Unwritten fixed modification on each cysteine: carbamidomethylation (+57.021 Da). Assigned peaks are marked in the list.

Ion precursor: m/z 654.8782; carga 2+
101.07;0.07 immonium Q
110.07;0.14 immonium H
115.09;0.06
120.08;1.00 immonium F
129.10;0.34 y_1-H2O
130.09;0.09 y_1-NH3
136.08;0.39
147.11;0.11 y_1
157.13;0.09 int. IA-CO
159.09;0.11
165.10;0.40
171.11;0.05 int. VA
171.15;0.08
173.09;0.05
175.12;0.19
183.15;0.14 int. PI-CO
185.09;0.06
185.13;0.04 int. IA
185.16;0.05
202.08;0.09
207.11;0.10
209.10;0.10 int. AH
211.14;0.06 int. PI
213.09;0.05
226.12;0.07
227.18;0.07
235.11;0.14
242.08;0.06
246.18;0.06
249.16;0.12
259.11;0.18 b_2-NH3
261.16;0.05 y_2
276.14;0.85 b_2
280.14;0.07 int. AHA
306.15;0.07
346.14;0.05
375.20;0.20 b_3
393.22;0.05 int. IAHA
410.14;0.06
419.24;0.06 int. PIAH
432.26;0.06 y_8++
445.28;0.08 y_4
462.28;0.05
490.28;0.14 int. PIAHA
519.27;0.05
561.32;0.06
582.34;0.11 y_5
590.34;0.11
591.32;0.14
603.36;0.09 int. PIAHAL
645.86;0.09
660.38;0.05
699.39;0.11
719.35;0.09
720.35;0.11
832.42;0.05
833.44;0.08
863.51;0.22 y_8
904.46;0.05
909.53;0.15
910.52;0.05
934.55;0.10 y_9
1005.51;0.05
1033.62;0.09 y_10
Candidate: FQVAPIAHALNK (0.99)
Modifications: none
Formula: C61H97N17O15
Error: +5.2 ppm
Bonds covered: 7 of 11
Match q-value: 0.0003
Protein: Translocation complex component (NCU00169, Q7RXN9)
Observed mass: 1307.742 Da

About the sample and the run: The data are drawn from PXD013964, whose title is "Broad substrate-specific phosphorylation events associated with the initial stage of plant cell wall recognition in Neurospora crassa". Organism(s): Neurospora crassa. Conditions of this sample: strain: FGSC 2489; genotype: wild type; medium: Vogel's salts, pre-grown on 2% sucrose; treatment: cellobiose; dose: 0.5%; time: 2 minute. Protease used: trypsin. Spectra from Q Exactive.